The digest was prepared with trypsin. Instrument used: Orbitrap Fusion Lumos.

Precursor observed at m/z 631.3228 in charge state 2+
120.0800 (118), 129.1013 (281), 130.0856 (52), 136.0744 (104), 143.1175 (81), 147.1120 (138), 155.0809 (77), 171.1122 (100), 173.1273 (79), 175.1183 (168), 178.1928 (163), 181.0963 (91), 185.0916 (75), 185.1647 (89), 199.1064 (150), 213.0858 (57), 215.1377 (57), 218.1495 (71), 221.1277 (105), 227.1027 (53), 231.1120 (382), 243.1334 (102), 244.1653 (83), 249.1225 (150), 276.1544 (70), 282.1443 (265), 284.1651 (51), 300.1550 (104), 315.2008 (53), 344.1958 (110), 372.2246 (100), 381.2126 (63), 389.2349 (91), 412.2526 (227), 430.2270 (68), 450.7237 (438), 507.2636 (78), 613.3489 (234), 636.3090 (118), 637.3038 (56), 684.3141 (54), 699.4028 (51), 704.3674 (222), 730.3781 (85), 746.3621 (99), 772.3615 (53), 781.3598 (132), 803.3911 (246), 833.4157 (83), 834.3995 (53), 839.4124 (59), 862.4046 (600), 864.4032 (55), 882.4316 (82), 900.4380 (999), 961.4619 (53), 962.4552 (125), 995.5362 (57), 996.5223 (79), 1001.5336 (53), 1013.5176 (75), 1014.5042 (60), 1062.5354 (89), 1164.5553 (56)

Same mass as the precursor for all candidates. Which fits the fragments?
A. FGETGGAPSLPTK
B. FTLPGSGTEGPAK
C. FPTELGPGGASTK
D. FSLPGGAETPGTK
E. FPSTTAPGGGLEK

Answer: B (FTLPGSGTEGPAK). A count of matched b and y ions gives 2 for A, 11 for B, 2 for C, 2 for D and 3 for E.

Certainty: near certain, 99%
Fragment ions: {"Imm-F": 120.0800, "y1-H2O+": 129.1013, "y1-NH3+": 130.0856, "y1+": 147.1120, "y2+": 218.1495, "a2+": 221.1277, "b2-H2O+": 231.1120, "b2+": 249.1225, "y3+": 315.2008, "b3-H2O+": 344.1958, "y4+": 372.2246, "y10++": 450.7237, "y11++": 507.2636, "y8+": 746.3621, "y9+": 803.3911, "y10-H2O+": 882.4316, "y10+": 900.4380, "y11+": 1013.5176}